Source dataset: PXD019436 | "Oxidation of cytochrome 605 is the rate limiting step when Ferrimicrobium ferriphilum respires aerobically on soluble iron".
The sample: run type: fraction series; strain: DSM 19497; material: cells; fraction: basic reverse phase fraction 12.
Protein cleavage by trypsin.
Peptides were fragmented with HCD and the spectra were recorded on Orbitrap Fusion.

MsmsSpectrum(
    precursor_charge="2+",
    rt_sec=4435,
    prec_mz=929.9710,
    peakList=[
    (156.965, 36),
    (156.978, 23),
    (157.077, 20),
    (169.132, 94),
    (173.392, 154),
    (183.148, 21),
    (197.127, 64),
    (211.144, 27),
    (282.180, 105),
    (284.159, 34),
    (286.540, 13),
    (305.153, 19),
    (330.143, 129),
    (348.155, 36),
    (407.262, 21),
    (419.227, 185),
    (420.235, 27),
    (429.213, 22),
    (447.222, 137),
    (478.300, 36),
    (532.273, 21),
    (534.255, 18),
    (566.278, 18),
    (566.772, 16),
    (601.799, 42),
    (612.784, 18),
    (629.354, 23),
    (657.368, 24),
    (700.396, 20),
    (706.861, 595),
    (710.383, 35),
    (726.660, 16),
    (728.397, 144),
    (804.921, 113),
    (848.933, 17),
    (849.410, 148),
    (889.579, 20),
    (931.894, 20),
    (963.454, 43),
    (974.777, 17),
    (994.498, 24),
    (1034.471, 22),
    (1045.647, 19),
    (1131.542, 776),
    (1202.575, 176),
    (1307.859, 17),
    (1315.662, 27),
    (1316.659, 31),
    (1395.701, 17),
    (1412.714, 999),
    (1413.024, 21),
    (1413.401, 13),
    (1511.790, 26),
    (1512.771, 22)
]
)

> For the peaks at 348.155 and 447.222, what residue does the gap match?
The gap amounts to 99.067; the matching residue is valine (V) at residue mass 99.068.

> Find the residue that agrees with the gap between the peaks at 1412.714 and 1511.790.
The gap amounts to 99.076; the matching residue is valine (V) at residue mass 99.068.

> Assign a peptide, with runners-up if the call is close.
YSPVPLAPANPFADANSK
Probability correct: 99%
Alternative assignments: nothing close

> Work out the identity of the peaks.
419.23  y4+
534.26  y5+ +D
849.41  y8+ +PFA
963.45  y9+ +N
1131.54  y11+ +PA
566.28  y11++
1202.58  y12+ +A
601.80  y12++
1315.66  y13+ +L
1412.71  y14+ +P
706.86  y14++
1511.79  y15+ +V
804.92  y16++ +P
348.16  b3+ +YSP
447.22  b4+ +V
657.37  b6+ +PL
728.40  b7+ +A
1395.70  y14-NH3+
330.14  b3-H2O+
429.21  b4-H2O+
710.38  b7-H2O+
169.13  internal-PV-CO
183.15  internal-PL-CO
197.13  internal-PV
211.14  internal-PL
282.18  internal-PLA
284.16  internal-SPV
407.26  internal-PVPL
478.30  internal-PVPLA
1316.66  y13+ M+1

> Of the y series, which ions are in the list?
y4, y5, y8, y9, y11, y12, y13, y14, y15 and y16.

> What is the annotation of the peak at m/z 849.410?
What appears at m/z 849.410 is y8+, namely the last 8 residues (PFADANSK), charge 1+.

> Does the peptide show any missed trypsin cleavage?
No site was missed.

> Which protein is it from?
Periplasmic oligopeptide-binding protein (oppA, A0A0D8FXN5), residues 397 to 414.